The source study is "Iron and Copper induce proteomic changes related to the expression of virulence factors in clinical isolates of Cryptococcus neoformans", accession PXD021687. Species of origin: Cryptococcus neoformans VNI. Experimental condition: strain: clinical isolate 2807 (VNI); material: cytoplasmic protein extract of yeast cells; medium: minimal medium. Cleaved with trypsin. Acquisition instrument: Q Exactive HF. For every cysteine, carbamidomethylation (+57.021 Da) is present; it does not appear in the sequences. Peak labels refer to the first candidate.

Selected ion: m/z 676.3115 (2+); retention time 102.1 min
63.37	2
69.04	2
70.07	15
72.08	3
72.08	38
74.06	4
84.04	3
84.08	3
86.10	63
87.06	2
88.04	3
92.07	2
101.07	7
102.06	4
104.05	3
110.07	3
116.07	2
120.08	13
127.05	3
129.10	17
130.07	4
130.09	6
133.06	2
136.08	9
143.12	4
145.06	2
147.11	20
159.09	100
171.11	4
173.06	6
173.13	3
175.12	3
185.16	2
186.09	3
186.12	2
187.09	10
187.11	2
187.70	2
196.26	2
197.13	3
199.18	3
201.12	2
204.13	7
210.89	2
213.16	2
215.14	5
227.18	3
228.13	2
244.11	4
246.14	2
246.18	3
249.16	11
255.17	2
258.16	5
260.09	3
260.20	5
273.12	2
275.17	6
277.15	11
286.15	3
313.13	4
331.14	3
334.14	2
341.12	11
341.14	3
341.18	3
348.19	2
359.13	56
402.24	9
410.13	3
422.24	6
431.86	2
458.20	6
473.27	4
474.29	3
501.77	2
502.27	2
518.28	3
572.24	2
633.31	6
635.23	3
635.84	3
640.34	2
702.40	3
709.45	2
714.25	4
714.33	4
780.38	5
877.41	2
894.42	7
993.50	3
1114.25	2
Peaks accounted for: 147.11 is y1 +K; 260.20 is y2 +L; 518.28 is y4 +EE; 633.31 is y5 +D; 780.38 is y6 +F; 894.42 is y7 +N; 993.50 is y8 +V; 173.06 is b2 +DG; 359.13 is b3 +W; 458.20 is b4 +V; 572.24 is b5 +N; 129.10 is y1-H2O; 130.09 is y1-NH3; 341.12 is b3-H2O; 88.04 is a1; 145.06 is a2; 331.14 is a3; 244.11 is int GW; 258.16 is int WV-CO; 286.15 is int WV; 72.08 is imm. V; 84.04 is imm. E-H2O; 84.08 is imm. K-NH3; 86.10 is imm. L/I; 87.06 is imm. N; 102.06 is imm. E; 120.08 is imm. F; 159.09 is imm. W
Best hit: DGWVNFDEELK (confidence 0.99)
PTMs: none; Chemical formula: C61H86N14O21; Explained intensity: 63%; Backbone bonds with an ion: 8 of 10; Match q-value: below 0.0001; Protein's organism: Cryptococcus neoformans; Neutral mass: 1350.608 Da